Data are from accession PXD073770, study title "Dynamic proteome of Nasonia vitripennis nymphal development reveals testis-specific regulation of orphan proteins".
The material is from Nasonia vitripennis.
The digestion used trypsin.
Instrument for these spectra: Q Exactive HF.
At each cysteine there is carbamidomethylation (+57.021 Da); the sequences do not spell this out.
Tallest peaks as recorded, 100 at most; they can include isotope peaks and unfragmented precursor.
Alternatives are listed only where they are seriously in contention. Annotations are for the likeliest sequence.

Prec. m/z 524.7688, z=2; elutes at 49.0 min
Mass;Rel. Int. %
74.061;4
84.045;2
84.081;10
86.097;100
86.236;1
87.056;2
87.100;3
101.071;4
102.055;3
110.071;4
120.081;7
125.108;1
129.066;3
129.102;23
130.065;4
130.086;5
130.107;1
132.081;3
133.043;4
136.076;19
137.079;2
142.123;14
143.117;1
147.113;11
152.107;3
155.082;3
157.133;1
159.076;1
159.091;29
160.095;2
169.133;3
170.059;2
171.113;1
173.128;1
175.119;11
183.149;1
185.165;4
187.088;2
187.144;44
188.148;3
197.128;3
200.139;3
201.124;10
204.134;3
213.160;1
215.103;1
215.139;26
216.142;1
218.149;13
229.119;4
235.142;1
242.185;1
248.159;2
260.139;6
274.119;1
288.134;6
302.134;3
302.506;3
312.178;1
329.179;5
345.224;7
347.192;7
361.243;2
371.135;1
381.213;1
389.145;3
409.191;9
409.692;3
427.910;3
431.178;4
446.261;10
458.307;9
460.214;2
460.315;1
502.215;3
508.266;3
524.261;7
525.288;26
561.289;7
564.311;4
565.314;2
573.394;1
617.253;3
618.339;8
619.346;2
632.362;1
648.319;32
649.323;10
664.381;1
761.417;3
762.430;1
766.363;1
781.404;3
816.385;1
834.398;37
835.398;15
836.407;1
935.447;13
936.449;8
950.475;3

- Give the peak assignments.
  74.061 (imm(T)), 84.045 (imm(E-H2O)), 84.081 (imm(K-NH3)), 86.097 (imm(L/I)), 87.100 (imm(L/I) isotope), 102.055 (imm(E)), 129.102 (y1-H2O), 130.086 (y1-NH3), 130.107 (y1-H2O isotope), 147.113 (y1), 159.091 (imm(W)), 160.095 (imm(W) isotope), 187.144 (a2), 188.148 (a2 isotope), 197.128 (b2-H2O), 200.139 (y2-H2O), 201.124 (y2-NH3), 215.103 (int(DV)), 215.139 (b2), 216.142 (b2 isotope), 218.149 (y2), 229.119 (int(VE)), 260.139 (int(TW-CO)), 274.119 (int(WS)), 288.134 (int(TW)), 302.134 (int(SDV)), 329.179 (y3-H2O), 347.192 (y3), 371.135 (int(WSD-H2O)), 389.145 (int(WSD)), 409.191 (y7-NH3++), 409.692 (y7-NH3++ isotope), 431.178 (int(SDVE)), 446.261 (y4), 561.289 (y5), 648.319 (y6), 649.323 (y6 isotope), 816.385 (y7-H2O), 834.398 (y7), 835.398 (y7 isotope), 836.407 (y7 2nd isotope), 935.447 (y8), 936.449 (y8 isotope)

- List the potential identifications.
  #1 ITWSDVEAK (prob. 0.99)

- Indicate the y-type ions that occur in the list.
  y1, y2, y3, y4, y5, y6, y7 and y8.

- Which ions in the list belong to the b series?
  b2.